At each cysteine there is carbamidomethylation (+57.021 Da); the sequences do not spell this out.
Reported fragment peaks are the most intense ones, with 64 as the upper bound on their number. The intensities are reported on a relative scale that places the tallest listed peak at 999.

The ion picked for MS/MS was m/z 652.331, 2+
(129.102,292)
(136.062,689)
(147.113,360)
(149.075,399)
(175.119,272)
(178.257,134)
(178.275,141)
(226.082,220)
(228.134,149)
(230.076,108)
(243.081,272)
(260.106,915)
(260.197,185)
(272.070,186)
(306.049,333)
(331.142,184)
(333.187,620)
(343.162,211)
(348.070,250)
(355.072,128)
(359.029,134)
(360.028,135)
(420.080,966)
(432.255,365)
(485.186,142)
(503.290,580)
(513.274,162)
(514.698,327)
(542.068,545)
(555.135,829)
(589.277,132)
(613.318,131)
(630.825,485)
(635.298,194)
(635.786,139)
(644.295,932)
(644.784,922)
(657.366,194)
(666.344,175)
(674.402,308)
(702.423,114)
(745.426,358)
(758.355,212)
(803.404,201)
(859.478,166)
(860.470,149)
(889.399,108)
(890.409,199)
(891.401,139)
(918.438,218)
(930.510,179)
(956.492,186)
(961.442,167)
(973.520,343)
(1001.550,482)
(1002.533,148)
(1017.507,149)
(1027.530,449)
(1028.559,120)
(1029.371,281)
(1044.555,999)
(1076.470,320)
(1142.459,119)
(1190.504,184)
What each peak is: 175.119 = y1+, 333.187 = y3+, 432.255 = y4+, 503.290 = y5+, 674.402 = y6+, 745.426 = y7+, 859.478 = y8+, 973.520 = y9+, 1044.555 = y10+, 260.106 = b2+, 331.142 = b3+, 657.366 = y6-NH3+, 956.492 = y9-NH3+, 1027.530 = y10-NH3+, 243.081 = b2-NH3+
Putative IDs: {"MQANNAK[Carbamyl]AVSAR": "90%"}
Molecular formula: C51H90N20O18S
Theoretical neutral mass: 1302.6463 Da
Backbone bonds with an ion: 9 of 11
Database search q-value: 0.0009
Order taken from the database: M1-Q2, S10-A11

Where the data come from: Source organism: Mus musculus. Experimental condition: material: kidney; time: adult; extract: 80S ribosome (monosome) proteins. Protease used: trypsin. Fragmentation by HCD; spectra measured on Orbitrap Fusion Lumos.